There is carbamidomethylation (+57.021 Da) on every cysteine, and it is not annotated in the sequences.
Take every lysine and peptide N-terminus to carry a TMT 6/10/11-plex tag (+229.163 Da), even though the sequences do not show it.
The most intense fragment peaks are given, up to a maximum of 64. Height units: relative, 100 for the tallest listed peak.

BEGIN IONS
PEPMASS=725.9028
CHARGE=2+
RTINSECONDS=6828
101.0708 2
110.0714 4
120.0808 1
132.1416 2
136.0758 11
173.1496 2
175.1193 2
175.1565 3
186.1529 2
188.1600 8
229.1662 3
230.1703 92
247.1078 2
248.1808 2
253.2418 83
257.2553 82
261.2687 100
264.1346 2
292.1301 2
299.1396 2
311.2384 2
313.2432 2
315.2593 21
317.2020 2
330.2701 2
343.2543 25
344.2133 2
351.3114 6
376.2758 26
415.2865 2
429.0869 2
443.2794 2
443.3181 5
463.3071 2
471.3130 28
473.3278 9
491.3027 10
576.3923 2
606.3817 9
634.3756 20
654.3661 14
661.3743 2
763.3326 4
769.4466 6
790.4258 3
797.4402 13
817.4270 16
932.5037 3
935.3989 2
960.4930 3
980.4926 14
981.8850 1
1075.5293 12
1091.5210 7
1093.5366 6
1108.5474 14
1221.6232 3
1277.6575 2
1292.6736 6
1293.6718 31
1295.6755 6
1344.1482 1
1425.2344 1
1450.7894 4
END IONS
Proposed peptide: IQYYYDK (high, 99%)
Formula: C64[13C]8H105N11[15N]2O18
Calculated monoisotopic mass: 1449.7910 Da
Precursor error: +0.1 ppm
Protein: SCO-spondin (MGAL_10B040589, A0A8B6DPQ0)
Species: Mytilus galloprovincialis
Neutral mass: 1449.791 Da
Annotated peaks: 101.0708: immonium Q | 136.0758: immonium Y | 230.1703: whole tag | 315.2593: a1 | 343.2543: b1 | 376.2758: y1 | 443.3181: a2 | 471.3130: b2 | 491.3027: y2 | 606.3817: a3 | 634.3756: b3 | 654.3661: y3 | 769.4466: a4 | 797.4402: b4 | 817.4270: y4 | 980.4926: y5 | 1075.5293: b6 | 1091.5210: y6-NH3 | 1108.5474: y6 | 1450.7894: p

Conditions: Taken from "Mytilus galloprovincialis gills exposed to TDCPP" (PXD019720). The biological material was derived from Mytilus galloprovincialis. Conditions of this sample: run type: fraction series; material: gills; mixed conditions: control, solvent control (acetone) and TDCPP 10 µg/L at 7 and 28 days; extract: high pH reversed-phase peptide fraction; fraction: fraction 5. Digestion was done with trypsin. Acquisition was done on LTQ Orbitrap Elite.